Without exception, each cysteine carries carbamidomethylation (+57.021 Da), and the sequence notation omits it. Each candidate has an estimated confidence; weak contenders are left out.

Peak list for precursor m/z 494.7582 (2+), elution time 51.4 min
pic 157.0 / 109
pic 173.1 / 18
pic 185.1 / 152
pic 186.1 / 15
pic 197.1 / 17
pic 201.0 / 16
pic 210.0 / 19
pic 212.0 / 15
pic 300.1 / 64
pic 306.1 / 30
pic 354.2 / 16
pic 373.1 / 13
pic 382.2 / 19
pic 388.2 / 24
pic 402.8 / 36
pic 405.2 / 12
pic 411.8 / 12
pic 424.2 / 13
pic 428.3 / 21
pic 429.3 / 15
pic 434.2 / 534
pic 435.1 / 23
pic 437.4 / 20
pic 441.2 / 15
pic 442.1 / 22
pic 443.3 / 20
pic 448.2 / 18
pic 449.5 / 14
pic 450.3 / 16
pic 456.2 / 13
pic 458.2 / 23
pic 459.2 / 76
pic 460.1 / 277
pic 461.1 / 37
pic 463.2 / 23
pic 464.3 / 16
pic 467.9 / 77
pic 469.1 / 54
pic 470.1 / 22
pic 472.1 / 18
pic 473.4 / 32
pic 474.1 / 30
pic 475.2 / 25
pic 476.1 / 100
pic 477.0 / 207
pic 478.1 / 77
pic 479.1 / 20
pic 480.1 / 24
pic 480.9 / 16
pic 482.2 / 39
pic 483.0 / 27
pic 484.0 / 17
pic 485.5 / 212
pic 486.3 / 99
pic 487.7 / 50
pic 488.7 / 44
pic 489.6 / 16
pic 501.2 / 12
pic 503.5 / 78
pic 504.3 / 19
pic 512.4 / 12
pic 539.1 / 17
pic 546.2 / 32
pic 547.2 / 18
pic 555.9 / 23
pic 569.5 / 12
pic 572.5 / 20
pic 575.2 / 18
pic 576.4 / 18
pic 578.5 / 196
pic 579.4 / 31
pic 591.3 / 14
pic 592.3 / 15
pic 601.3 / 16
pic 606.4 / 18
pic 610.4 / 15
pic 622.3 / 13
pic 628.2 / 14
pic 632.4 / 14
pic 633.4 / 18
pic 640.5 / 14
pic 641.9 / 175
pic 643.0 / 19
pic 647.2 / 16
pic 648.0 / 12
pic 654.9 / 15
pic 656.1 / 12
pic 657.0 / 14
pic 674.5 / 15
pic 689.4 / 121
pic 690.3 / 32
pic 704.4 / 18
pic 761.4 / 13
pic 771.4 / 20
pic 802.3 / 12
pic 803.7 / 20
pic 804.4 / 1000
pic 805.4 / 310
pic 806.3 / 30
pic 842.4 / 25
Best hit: AIDWDGLAK
Certainty: 99%
Monoisotopic mass: 987.5025 Da | Share of listed intensity explained: 36% | Cleavages seen: 5 of 8 | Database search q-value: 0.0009 | Precursor neutral mass: 987.502 Da
Ion assignments:
- a(2), 157.0
- b(2), 185.1
- b(3), 300.1
- y(7)++, 402.8
- a(4), 458.2
- y(8)++, 459.2
- y(6), 689.4
- y(6) iso1, 690.3
- b(7), 771.4
- y(7), 804.4
- y(7) iso1, 805.4
- b(8), 842.4

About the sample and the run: Digest: trypsin. The experiment used CID for fragmentation. Low-resolution MS/MS; allow 0.5 m/z on fragment masses.